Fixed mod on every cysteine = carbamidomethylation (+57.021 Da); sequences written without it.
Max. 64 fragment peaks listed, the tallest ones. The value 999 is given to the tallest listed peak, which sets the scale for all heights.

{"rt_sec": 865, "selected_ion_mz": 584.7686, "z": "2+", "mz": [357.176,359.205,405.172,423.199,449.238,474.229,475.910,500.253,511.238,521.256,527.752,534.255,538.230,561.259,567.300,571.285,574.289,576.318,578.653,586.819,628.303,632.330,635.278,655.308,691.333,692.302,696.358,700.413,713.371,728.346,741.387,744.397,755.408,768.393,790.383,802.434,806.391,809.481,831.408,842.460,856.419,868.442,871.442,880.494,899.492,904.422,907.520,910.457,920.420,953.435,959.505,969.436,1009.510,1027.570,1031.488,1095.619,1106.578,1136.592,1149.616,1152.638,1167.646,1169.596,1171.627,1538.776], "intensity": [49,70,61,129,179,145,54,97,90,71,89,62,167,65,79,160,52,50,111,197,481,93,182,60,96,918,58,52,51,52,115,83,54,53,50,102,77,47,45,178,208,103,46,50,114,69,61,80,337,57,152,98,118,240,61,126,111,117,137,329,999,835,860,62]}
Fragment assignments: 359.205 -> y3-CH4SO, 423.199 -> y3, 474.229 -> y4-CH4SO, 511.238 -> y9²⁺, 534.255 -> b5, 538.230 -> y4, 571.285 -> y5-CH4SO, 628.303 -> y6-CH4SO, 635.278 -> y5, 692.302 -> y6, 741.387 -> y7-CH4SO, 856.419 -> y8-CH4SO, 920.420 -> y8
Proposed peptide: FTN[Deamidated]IGPDTM[Oxidation]R, 98%
Modified residues: deamidation on N3 and oxidation on M9
Formula: C49H77N13O18S
Calculated mass: 1167.5230 Da
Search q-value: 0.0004
From protein: Fibronectin (FN1, P02751)
Protein's organism: Homo sapiens
Measured neutral mass: 1167.523 Da

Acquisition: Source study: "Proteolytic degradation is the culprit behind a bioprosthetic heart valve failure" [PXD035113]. The origin of the sample is Homo sapiens. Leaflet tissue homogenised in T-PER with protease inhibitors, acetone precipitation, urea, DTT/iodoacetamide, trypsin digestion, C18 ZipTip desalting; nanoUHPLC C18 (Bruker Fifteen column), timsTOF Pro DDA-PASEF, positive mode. Peptides were produced with trypsin as the protease.